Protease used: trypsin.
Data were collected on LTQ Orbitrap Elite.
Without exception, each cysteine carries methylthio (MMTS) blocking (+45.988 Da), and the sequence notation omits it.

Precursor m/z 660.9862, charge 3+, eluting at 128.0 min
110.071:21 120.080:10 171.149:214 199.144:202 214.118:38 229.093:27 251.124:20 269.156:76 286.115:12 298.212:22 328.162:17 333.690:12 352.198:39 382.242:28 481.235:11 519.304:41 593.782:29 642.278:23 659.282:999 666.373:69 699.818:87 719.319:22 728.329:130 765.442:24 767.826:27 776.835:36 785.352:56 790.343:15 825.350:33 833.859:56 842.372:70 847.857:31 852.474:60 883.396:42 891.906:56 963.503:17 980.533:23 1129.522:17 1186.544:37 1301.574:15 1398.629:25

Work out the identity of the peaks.
m/z 382.242: y3 +LHL
m/z 519.304: y4 +H
m/z 666.373: y5 +F
m/z 333.690: y5²⁺
m/z 765.442: y6 +V
m/z 852.474: y7 +S
m/z 980.533: y8 +Q
m/z 1129.522: y9 +C
m/z 1186.544: y10 +G
m/z 593.782: y10²⁺
m/z 1301.574: y11 +D
m/z 1398.629: y12 +P
m/z 699.818: y12²⁺
m/z 728.329: y13²⁺ +G
m/z 785.352: y14²⁺ +N
m/z 842.372: y15²⁺ +N
m/z 891.906: y16²⁺ +V
m/z 199.144: b2 +VV
m/z 298.212: b3 +V
m/z 963.503: y8-NH3
m/z 719.319: y13-H2O²⁺
m/z 776.835: y14-NH3²⁺
m/z 833.859: y15-NH3²⁺
m/z 883.396: y16-NH3²⁺
m/z 171.149: a2
m/z 214.118: internal VN
m/z 229.093: internal NN
m/z 286.115: internal NNG
m/z 328.162: internal VNN
m/z 110.071: Imm-H
m/z 120.080: Imm-F

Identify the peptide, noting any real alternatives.
VVVNNGPDGCQSVFHLHL
Certainty: very high
Also possible: none

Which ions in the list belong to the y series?
y3, y4, y5, y6, y7, y8, y9, y10, y11, y12, y13, y14, y15 and y16.

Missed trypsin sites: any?
None were missed.

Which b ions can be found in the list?
b2 and b3.

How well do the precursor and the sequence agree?
Expected m/z 660.9855; deviation +1.1 ppm.